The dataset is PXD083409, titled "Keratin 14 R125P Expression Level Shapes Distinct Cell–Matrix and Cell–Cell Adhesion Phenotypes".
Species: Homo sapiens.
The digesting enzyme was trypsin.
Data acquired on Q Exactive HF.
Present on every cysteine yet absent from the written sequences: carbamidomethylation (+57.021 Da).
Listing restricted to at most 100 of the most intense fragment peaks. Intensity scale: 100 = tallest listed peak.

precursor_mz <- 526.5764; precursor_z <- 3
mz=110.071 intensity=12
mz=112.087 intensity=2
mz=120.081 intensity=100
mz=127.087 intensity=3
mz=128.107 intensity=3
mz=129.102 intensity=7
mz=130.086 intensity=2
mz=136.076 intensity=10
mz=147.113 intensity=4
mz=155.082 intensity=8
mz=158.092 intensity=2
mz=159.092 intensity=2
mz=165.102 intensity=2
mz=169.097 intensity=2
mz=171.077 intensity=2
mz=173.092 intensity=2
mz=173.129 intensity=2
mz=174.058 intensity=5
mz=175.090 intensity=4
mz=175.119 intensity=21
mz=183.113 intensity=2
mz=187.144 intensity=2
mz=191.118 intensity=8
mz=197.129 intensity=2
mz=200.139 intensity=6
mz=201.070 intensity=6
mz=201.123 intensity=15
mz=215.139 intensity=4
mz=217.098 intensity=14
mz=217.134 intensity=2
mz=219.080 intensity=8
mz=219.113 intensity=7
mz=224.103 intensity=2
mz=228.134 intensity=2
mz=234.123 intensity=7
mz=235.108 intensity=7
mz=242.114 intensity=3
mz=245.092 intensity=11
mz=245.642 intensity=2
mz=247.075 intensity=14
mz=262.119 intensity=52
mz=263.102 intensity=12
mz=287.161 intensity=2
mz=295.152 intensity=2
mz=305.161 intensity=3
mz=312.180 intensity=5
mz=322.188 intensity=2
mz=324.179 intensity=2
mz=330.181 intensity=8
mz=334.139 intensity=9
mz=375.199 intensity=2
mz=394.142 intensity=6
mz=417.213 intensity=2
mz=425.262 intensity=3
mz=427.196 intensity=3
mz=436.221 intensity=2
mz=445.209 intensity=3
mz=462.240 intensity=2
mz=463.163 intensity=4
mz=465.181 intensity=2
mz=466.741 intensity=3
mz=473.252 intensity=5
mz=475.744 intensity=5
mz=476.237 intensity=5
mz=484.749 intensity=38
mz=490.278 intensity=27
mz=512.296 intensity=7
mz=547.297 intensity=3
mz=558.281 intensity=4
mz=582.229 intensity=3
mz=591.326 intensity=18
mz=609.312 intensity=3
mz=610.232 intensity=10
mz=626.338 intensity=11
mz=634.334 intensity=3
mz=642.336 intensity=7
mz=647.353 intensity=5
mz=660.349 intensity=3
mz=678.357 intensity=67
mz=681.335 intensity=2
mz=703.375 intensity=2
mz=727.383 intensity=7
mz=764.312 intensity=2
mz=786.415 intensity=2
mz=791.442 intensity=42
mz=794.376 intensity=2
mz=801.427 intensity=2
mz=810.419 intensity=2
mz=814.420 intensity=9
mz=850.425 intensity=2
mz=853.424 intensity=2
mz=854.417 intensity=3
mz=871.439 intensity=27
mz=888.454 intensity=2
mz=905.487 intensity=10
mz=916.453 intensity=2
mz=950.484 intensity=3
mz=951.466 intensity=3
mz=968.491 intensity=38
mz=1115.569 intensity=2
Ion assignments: 175.119 y1, 312.180 y2, 425.262 y3, 512.296 y4, 626.338 y5, 727.383 y6, 814.420 y7, 871.439 y8, 436.221 y8++, 968.491 y9, 484.749 y9++, 1115.569 y10, 558.281 y10++, 463.163 b4, 610.232 b5, 764.312 b7, 158.092 y1-NH3, 295.152 y2-NH3, 609.312 y5-NH3, 305.161 y5-NH3++, 853.424 y8-H2O, 854.417 y8-NH3, 950.484 y9-H2O, 951.466 y9-NH3, 475.744 y9-H2O++, 476.237 y9-NH3++, 224.103 int(PGS-H2O), 242.114 int(PGS), 110.071 imm H, 112.087 imm R-NH3, 120.081 imm F
Leading candidate: M(ox)D(-h2o)FAFPGSTNSLHR
Probability: 0.85
Competing matches: another sequence or form (confidence 0.15)
Molecular formula: C69H100N20O21S | Precursor error: -1.2 ppm | Explained intensity: 41% | Bond coverage: 10 of 13 | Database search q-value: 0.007 | Species: Homo sapiens